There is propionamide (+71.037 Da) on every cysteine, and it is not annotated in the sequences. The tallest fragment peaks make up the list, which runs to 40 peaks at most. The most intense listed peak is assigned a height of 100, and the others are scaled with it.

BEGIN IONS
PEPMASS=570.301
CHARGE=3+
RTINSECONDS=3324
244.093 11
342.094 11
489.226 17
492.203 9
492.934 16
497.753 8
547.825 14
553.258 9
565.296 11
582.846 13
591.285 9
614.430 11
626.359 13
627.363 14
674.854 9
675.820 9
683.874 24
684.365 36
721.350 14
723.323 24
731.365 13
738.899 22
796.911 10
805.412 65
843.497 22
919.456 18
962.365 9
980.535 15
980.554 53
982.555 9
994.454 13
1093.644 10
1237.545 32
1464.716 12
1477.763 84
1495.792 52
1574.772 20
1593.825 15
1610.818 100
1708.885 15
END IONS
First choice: VDQDSALHNDLQILK
Certainty: 99%
Close rivals: none close
Formula: C73H121N21O26
Calculated monoisotopic mass: 1707.8792 Da
Intensity explained: 39%
Protein: Ubiquitin-conjugating enzyme E2 Q1 (UBE2Q1, Q7Z7E8)
Position in protein: 293-307
Taxon: Homo sapiens
Measured neutral mass: 1707.881 Da
Order not shown by the fragments: D2-Q3, N9-D10, L11-K15
Labelled peaks: {"y10^2": 582.85, "y5": 614.43, "y11^2": 626.36, "y12^2": 683.87, "y13-18^2": 738.90, "y14-17^2": 796.91, "y14^2": 805.41, "y7": 843.50, "y8": 980.55, "y9": 1093.64, "y13-17": 1477.76, "parent": 1708.89}

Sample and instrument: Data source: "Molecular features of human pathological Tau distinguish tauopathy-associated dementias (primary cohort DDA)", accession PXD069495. Sample source (organism): Homo sapiens. Recorded for this sample: material: cerebral cortex; clinical group: Alzheimer disease; extract: sarkosyl-insoluble fraction. The peptides come from proteins digested with trypsin. Measurements were performed with timsTOF Pro as the instrument.